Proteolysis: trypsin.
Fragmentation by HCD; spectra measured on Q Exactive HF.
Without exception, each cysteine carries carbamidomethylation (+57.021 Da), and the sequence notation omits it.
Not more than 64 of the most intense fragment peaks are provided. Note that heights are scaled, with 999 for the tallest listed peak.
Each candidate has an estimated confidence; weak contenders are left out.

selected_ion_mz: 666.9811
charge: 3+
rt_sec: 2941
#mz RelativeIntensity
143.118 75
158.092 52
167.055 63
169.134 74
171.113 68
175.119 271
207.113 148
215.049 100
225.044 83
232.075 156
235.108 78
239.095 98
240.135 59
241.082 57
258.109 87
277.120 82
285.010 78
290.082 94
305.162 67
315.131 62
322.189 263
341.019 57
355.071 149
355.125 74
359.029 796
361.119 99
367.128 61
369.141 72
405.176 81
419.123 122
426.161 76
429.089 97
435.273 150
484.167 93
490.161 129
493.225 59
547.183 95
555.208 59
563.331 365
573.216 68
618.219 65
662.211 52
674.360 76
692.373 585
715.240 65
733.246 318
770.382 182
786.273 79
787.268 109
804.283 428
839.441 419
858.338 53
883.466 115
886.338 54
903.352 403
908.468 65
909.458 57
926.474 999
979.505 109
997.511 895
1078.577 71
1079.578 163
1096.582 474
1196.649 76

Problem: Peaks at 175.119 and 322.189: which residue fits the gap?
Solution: Measured gap 147.070 versus residue mass 147.068: a match to phenylalanine (F).

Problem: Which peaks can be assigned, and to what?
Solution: y1 at 175.119; y2 at 322.189; y3 at 435.273; y4 at 563.331; y5 at 692.373; y6 at 839.441; y7 at 926.474; y8 at 997.511; y9 at 1096.582; b2 at 232.075; b3 at 361.119; b4 at 490.161; b5 at 618.219; b6 at 733.246; b7 at 804.283; b8 at 903.352; y1-NH3 at 158.092; y2-NH3 at 305.162; y5-H2O at 674.360; y7-H2O at 908.468; y8-H2O at 979.505; y9-H2O at 1078.577; b6-H2O at 715.240; b7-H2O at 786.273; internal AV-CO at 143.118; internal AV at 171.113; internal SF-CO at 207.113; internal SF at 235.108; internal EQ at 258.109; internal FE at 277.120; internal CE at 290.082; internal QDA at 315.131; internal FEQ at 405.176; internal CEE at 419.123; internal CEEQ at 547.183

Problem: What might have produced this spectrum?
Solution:
1) ACEEQDAVVASFEQLFR: 0.99

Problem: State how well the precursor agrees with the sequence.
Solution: We calculate m/z 666.9790, so the error is +3.1 ppm.

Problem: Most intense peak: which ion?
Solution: Ion y7 is the peak at m/z 926.474: the last 7 residues (SFEQLFR), charge 1+.